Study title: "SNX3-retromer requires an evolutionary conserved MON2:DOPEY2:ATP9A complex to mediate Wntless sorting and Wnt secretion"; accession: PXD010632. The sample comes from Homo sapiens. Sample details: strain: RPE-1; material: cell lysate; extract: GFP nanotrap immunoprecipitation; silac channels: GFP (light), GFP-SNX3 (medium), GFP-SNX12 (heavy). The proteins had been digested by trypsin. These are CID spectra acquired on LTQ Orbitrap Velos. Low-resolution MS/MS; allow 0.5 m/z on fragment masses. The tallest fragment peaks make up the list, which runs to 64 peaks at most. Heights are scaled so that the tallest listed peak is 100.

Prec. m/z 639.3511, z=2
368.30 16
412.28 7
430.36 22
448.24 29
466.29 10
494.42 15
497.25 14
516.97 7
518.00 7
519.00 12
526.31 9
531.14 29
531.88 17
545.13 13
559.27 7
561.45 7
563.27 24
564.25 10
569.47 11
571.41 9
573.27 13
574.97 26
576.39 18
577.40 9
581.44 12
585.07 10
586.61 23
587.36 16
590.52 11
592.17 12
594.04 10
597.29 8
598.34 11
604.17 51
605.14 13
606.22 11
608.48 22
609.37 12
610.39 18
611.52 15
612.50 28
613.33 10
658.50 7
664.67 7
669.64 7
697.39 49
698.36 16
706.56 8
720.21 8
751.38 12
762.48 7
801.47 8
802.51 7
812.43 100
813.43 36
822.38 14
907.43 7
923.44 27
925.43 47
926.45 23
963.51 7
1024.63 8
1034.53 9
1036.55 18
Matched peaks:
  368.30 y4
  497.25 y5
  610.39 y6
  697.39 y7
  812.43 y8
  925.43 y9
  574.97 y11++
  466.29 b4
  581.44 b5
  907.43 y9-H2O
  448.24 b4-H2O
  563.27 b5-H2O
  963.51 b9-H2O
  1034.53 b10-H2O
  1024.63 a10
  698.36 y7 isotope
  813.43 y8 isotope
  926.45 y9 isotope
Peptide call: ESK[+8.0142]LDSLEAAAK[+8.0142]
Match confidence: 0.99
Error: +2.4 ppm | Bond coverage: 7 of 11 | Source protein: Myosin light chain kinase, smooth muscle (MYLK, Q15746) | Position in protein: 282-293 | Neutral mass: 1276.688 Da